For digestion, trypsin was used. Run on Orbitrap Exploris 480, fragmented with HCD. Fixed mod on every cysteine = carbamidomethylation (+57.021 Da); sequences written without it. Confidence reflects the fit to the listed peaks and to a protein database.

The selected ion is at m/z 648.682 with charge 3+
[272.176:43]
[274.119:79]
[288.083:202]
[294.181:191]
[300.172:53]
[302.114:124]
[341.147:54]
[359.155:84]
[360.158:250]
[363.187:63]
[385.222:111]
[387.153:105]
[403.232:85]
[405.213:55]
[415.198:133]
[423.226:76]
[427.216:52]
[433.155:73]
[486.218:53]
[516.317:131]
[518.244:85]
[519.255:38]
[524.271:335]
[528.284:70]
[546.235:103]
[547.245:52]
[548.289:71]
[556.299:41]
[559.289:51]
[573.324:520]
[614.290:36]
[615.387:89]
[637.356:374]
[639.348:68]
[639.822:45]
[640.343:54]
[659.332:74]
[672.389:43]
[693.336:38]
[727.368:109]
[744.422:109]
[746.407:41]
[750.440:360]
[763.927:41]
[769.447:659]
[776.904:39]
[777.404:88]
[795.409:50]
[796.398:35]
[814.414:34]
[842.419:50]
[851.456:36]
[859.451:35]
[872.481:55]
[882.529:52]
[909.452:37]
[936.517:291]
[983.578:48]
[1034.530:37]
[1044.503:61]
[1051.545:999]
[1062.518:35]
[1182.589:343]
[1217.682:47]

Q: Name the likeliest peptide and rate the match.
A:
- DDGVVQLSFTLPVPLSEK | almost certain, 99%

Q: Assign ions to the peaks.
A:
363.187: y3
573.324: y5
672.389: y6
769.447: y7
385.222: y7²⁺
882.529: y8
983.578: y9
1217.682: y11
288.083: b3
387.153: b4
486.218: b5
727.368: b7
1062.518: b10
556.299: y5-NH3
796.398: b8-H2O
1044.503: b10-H2O
359.155: a4
427.216: internal PLSE
Looks chimeric with: IMDWLITEFK, 2+, precursor 648.34. Ions: y2 294.181, b3 360.158, y3 423.226, y4 524.271, b4 546.235, y5 637.356, y6 750.440, y7 936.517, y8 1051.545, y9 1182.589